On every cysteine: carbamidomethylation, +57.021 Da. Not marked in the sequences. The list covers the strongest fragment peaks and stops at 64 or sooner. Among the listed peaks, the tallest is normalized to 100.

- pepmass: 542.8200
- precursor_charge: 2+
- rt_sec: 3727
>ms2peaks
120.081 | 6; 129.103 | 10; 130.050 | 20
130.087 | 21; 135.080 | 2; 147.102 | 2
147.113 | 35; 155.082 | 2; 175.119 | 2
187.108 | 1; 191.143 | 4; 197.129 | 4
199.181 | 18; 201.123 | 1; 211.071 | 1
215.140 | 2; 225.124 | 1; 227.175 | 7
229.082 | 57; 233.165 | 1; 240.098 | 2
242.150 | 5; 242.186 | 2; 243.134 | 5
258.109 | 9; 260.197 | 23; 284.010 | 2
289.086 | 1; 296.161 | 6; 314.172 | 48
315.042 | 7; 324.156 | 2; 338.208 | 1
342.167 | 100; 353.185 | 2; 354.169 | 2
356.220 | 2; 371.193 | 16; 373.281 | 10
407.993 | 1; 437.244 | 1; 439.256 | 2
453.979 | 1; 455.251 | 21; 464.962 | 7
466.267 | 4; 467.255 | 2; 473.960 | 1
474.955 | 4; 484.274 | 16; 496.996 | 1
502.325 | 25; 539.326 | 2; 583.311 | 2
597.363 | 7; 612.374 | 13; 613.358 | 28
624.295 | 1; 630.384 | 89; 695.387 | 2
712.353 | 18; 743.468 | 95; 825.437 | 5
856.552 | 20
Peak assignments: 342.17: b3; 743.47: y6; 630.38: y5; 229.08: b2; 314.17: a3; 147.11: y1; 613.36: y5-NH3; 502.33: y4; 260.20: y2; 130.09: y1-NH3; 455.25: b4; 856.55: y7; 199.18: int(LI-CO); 712.35: b6; 371.19: int(IQE); 612.37: y5-H2O; 373.28: y3; 129.10: y1-H2O; 258.11: int(QE); 227.18: int(LI); 242.15: int(IQ); 825.44: b7; 243.13: int(EL); 324.16: b3-H2O; 215.14: int(EL-CO); 242.19: y2-H2O; 583.31: b5; 353.19: int(IQE-H2O); 356.22: int(ELI); 240.10: int(QE-H2O); 338.21: int(ELI-H2O); 437.24: b4-H2O; 225.12: int(EL-H2O); 211.07: b2-H2O
Proposed sequence: [Acetyl]-GELIQELIK 0.90
Modified residues: acetylation on the N-terminus | Elemental formula: C49H85N11O16 | Matched intensity: 86% | Backbone bonds with an ion: 7 of 8 | Protein: Phosphatidate phosphatase LPIN3 (LPIN3, Q9BQK8) | Protein positions: 791-799 | Organism: Homo sapiens | Precursor neutral mass: 1083.625 Da

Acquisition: The sample under study is from Homo sapiens. Digestion was done with trypsin. Precursor fragmentation: HCD.